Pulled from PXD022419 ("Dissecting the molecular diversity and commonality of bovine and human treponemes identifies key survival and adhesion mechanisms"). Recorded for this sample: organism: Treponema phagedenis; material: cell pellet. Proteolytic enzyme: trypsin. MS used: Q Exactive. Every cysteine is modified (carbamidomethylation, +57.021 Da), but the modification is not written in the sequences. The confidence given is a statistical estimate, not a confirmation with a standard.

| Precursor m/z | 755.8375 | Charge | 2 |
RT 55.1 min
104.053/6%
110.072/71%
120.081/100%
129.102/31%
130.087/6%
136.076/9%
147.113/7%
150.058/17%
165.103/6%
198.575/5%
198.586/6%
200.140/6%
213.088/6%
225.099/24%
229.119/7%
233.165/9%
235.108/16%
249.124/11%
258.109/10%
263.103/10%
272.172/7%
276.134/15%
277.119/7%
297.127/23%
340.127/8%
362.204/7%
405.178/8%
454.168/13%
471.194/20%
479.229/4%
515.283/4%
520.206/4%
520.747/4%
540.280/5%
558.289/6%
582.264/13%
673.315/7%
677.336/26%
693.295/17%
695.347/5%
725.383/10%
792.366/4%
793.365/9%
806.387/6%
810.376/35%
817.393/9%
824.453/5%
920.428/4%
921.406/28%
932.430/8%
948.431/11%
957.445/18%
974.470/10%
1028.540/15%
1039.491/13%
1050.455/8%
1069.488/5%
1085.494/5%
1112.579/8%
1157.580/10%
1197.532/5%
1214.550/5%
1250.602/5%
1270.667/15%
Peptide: HSDNKIDFQEFM (confidence 99%)
Modifications: none | Mass error: +3.1 ppm | Cleavages seen: 10 of 11 | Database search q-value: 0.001 | Source protein: Enolase (eno, A0AAE6M6D2) | Protein positions: 155-166 | Precursor neutral mass: 1509.660 Da | Cleavage: one end was not made by the enzyme | Stretches of unproven order: H1-S2
Interpreted peaks: imm M = 104.053; imm H = 110.072; imm F = 120.081; y1 = 150.058; b2 = 225.099; int. ID = 229.119; int. DF-CO = 235.108; int. EF-CO = 249.124; int. QE = 258.109; int. DF = 263.103; int. FQ = 276.134; int. EF = 277.119; y2 = 297.127; b3 = 340.127; int. FQE = 405.178; b4 = 454.168; b8++ = 479.229; int. DFQE = 520.206; y8-NH3++ = 520.747; b5 = 582.264; b6-H2O = 677.336; b6 = 695.347; b7-H2O = 792.366; b7 = 810.376; b8 = 957.445; y8-H2O = 1039.491; b9 = 1085.494; b10 = 1214.550